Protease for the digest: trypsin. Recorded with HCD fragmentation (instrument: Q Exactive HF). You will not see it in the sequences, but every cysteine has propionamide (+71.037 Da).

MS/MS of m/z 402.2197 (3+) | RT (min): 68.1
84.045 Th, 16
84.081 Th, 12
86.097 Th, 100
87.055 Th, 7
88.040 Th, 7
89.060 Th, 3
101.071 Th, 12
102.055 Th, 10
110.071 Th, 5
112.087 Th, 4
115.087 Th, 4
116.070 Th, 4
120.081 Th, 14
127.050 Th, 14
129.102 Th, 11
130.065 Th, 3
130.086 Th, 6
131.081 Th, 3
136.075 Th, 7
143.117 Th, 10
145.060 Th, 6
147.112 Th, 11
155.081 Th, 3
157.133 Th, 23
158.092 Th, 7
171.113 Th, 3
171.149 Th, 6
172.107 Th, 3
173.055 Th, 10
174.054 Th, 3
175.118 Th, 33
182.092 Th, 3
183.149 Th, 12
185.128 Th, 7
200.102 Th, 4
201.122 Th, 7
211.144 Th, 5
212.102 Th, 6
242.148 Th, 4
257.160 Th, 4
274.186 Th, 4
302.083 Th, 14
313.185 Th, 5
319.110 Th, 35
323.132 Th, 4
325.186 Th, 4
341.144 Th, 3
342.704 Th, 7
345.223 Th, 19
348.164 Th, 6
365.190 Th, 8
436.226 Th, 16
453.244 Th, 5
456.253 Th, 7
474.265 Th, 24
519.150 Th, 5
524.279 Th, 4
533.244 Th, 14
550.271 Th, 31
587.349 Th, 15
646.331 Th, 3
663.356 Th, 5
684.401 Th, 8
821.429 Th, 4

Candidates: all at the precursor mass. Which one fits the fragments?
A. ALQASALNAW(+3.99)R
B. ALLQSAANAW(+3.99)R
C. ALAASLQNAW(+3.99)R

Candidate A, ALQASALNAW(+3.99)R. Series b and y, matched ions: 8 for A, 5 for B and 5 for C.

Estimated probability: 90%
Labelled peaks: 175.12 y1 +R, 365.19 y2 +W(+3.99), 436.23 y3 +A, 550.27 y4 +N, 663.36 y5 +L, 821.43 y7 +SA, 185.13 b2 +AL, 313.19 b3 +Q, 158.09 y1-NH3, 348.16 y2-NH3, 533.24 y4-NH3, 646.33 y5-NH3, 453.24 b5-H2O, 524.28 b6-H2O, 157.13 a2, 172.11 int QA-CO, 200.10 int QA, 242.15 int LQ, 84.05 immonium Q-NH3, 86.10 immonium L/I, 87.06 immonium N, 101.07 immonium Q, 112.09 immonium R-NH3